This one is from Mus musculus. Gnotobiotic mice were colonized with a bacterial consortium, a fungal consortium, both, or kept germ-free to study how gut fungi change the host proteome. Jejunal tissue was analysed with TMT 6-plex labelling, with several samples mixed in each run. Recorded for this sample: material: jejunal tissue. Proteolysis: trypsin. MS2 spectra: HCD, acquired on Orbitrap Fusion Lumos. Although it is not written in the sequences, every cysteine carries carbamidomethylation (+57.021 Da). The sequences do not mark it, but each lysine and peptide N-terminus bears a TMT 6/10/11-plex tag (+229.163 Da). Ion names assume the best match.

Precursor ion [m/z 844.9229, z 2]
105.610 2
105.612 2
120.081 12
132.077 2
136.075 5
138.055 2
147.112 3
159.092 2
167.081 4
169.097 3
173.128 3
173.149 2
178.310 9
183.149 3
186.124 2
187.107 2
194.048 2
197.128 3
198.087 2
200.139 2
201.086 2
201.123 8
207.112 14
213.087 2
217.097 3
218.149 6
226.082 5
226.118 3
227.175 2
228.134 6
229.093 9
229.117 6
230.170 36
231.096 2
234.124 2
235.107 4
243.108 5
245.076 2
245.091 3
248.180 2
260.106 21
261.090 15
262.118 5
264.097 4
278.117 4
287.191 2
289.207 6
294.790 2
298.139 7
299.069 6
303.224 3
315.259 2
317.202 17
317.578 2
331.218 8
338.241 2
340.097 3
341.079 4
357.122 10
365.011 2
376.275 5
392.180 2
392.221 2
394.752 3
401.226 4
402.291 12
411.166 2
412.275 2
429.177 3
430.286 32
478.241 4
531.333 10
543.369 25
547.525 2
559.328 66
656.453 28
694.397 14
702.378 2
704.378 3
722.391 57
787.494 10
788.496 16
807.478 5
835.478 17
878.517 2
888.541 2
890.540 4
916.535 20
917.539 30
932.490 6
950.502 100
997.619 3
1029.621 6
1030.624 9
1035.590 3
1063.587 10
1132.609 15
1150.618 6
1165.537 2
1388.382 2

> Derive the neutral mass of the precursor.
The neutral mass is 1687.831 Da, from (m/z − 1.00728) × 2.

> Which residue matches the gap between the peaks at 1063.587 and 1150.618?
The observed gap, 87.031, agrees with the residue mass of serine (S), 87.032.

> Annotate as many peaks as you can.
- 278.117: y2
- 317.202: b1
- 430.286: b2
- 559.328: b3
- 722.391: b4
- 835.478: b5
- 950.502: b6
- 1063.587: b7
- 1150.618: b8
- 260.106: y2-H2O
- 261.090: y2-NH3
- 412.275: b2-H2O
- 704.378: b4-H2O
- 932.490: b6-H2O
- 1132.609: b8-H2O
- 289.207: a1
- 402.291: a2
- 531.333: a3
- 694.397: a4
- 807.478: a5
- 1035.590: a7
- 173.128: int. LS-CO
- 201.123: int. LS
- 207.112: int. SF-CO
- 217.097: int. SF-H2O
- 229.117: int. LD
- 234.124: int. FN-CO
- 235.107: int. SF
- 243.108: int. NQ
- 262.118: int. FN
- 392.180: int. YLD
- 120.081: imm. F
- 136.075: imm. Y
- 230.170: cleaved tag

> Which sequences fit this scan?
SLEYLDLSFNQM
Reliability: 0.99

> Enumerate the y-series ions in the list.
y2.